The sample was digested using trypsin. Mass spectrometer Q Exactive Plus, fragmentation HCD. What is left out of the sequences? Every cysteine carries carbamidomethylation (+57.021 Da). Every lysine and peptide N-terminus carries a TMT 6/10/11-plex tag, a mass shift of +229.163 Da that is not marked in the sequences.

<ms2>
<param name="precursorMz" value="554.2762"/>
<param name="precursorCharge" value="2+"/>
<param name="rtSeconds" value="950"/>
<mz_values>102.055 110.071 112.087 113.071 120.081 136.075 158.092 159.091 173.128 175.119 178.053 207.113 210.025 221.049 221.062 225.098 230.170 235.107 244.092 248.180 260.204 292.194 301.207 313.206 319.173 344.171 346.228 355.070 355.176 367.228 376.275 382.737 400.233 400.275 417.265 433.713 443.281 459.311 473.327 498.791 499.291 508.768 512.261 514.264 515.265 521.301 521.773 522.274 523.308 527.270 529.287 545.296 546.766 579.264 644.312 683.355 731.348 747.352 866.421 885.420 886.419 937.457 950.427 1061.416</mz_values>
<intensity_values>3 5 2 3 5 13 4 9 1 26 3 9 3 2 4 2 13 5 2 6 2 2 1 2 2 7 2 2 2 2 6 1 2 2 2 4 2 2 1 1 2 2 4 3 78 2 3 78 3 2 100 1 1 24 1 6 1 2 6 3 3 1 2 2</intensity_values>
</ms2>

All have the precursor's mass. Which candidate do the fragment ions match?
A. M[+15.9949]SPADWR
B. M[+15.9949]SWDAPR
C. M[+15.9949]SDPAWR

Answer: C, M[+15.9949]SDPAWR. Ion types: b and y; matched: 4 for A, 3 for B and 6 for C.

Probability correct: 99%
Marked peaks:
- 112.09: imm R-NH3
- 158.09: y1-NH3+
- 159.09: imm W
- 175.12: y1+
- 230.17: tag ion
- 344.17: y2-NH3+
- 355.18: PAW internal
- 512.26: y4-NH3+
- 515.27: b3-CH4SO+
- 522.27: parent-CH4SO++
- 529.29: y4+
- 579.26: b3+
- 644.31: y5+
- 683.36: b5-CH4SO+
- 731.35: y6+
- 747.35: b5+